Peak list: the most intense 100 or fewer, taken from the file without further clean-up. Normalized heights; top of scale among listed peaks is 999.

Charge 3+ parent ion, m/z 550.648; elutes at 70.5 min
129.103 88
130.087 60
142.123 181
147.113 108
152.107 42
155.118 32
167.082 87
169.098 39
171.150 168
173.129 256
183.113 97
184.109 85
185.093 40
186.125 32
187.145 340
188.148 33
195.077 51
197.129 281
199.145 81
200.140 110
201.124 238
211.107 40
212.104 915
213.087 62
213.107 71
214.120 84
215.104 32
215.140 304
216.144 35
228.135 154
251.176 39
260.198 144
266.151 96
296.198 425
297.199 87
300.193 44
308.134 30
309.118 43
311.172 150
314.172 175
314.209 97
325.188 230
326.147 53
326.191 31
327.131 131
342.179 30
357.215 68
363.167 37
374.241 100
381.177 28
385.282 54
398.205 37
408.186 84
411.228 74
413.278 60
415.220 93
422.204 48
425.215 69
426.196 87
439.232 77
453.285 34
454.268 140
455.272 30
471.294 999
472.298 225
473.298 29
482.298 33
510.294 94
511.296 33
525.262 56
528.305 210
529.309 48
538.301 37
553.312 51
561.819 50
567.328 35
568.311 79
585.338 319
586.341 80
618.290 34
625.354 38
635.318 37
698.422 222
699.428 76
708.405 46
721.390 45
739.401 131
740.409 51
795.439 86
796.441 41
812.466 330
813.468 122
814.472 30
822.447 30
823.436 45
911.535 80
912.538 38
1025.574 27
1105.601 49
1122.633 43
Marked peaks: y1 +K = 147.113, y2 +L = 260.198, y3 +N = 374.241, y4 +P = 471.294, y5 +N = 585.338, y6 +L = 698.422, y7 +N = 812.466, y8 +V = 911.535, y9 +N = 1025.574, y10 +P = 1122.633, y10^2 = 561.819, b2 +IT = 215.140, b3 +V = 314.209, b4 +V = 413.278, b5 +D = 528.305, b6 +P = 625.354, b7 +N = 739.401, y1-H2O = 129.103, y1-NH3 = 130.087, y3-NH3 = 357.215, y4-H2O = 453.285, y4-NH3 = 454.268, y5-NH3 = 568.311, y7-NH3 = 795.439, y10-NH3 = 1105.601, b2-H2O = 197.129, b3-H2O = 296.198, b5-H2O = 510.294, b7-H2O = 721.390, a2 = 187.145, a4 = 385.282, int VV-CO = 171.150, int TV-CO = 173.129, int TV-H2O = 183.113, int PN-CO = 184.109, int DP-CO = 185.093, int NV-CO = 186.125, int VV = 199.145, int NL-CO = 200.140, int TV = 201.124, int PN = 212.104, int DP = 213.087, int NV = 214.120, int VD = 215.104, int NL = 228.135, int TVV = 300.193, int PNV = 311.172, int VVD = 314.172, int LNP = 325.188, int NPN = 326.147, int DPN = 327.131, int NLN = 342.179, int VVDP = 411.228, int TVVD = 415.220, int PNVN = 425.215, int NLNP = 439.232, int PNVNL = 538.301, a2 13C = 188.148, int PN 13C = 213.107, b2 13C = 216.144, b3-H2O 13C = 297.199, int LNP 13C = 326.191, y4-NH3 13C = 455.272, y4 13C = 472.298, y4 13C2 = 473.298, b5-H2O 13C = 511.296, b5 13C = 529.309, y5 13C = 586.341, y6 13C = 699.428, b7 13C = 740.409, y7-NH3 13C = 796.441, y7 13C = 813.468, y7 13C2 = 814.472, y8 13C = 912.538
Peptide candidates:
1. ITVVDPNVNLNPNLK (high)
Modifications: none; Formula: C73H124N20O23; Calculated mass: 1648.9148 Da; Explained intensity: 88%; Cleavages seen: 13 of 14; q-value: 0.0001; From protein: S-layer protein (KsCSTR_09970, A0A6G7GLF5); Location: 219-233; Taxon: Kuenenia stuttgartiensis; Precursor neutral mass: 1648.922 Da; Residues the ladder does not order: I1-T2

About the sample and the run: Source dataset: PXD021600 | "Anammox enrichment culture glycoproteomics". The study's record names Candidatus Kuenenia stuttgartensis and Candidatus Brocadia sapporoensis. Bead-beating lysis, TCA precipitation, reduction/alkylation, trypsin digestion, HLB desalting, optional ZIC glycopeptide enrichment or in-gel digestion; nanoLC C18 on Q Exactive Plus, DDA top10 (MS2 17K or 140K resolution). Conditions of this sample: material: enrichment culture biomass. Proteins were proteolysed with trypsin. Spectra were acquired by HCD fragmentation.